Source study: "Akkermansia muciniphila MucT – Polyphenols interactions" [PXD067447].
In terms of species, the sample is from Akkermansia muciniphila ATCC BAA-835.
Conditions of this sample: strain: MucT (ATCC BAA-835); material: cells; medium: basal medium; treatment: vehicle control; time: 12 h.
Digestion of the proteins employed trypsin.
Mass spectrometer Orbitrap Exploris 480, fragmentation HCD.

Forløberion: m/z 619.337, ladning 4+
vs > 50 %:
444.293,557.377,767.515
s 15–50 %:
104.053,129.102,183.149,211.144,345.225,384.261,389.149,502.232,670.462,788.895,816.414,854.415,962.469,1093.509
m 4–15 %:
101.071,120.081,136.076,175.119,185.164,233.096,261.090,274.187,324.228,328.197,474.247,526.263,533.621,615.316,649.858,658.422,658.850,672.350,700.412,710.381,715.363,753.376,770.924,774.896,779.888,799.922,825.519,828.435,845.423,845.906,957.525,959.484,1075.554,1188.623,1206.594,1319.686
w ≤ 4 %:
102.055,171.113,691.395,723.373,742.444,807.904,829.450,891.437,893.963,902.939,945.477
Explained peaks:
y1	175.119
y2	274.187
y3	345.225
y4	444.293
y5	557.377
y6	670.462
y7	767.515
y7^2	384.261
b2	261.090
b3	389.149
b4	502.232
b5	615.316
b7	828.435
b13^2	753.376
b14^2	788.895
b14^3	526.263
b15^2	854.415
b16^2	902.939
b17^2	959.484
y3-NH3	328.197
b14-H2O^2	779.888
b15-NH3^2	845.906
a2	233.096
internal-LG	171.113
internal-PL-CO	183.149
internal-PL	211.144
internal-PLL	324.228
imm Q	101.071
imm E	102.055
imm M	104.053
imm F	120.081
Rank 1: MEQILGRKFGDTEAMPLLVAVR (confidence 99%)
Mods: none; Monoisotopic mass: 2473.3185 Da; Bonds covered: 14 of 21; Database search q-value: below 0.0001; Neutral mass: 2473.319 Da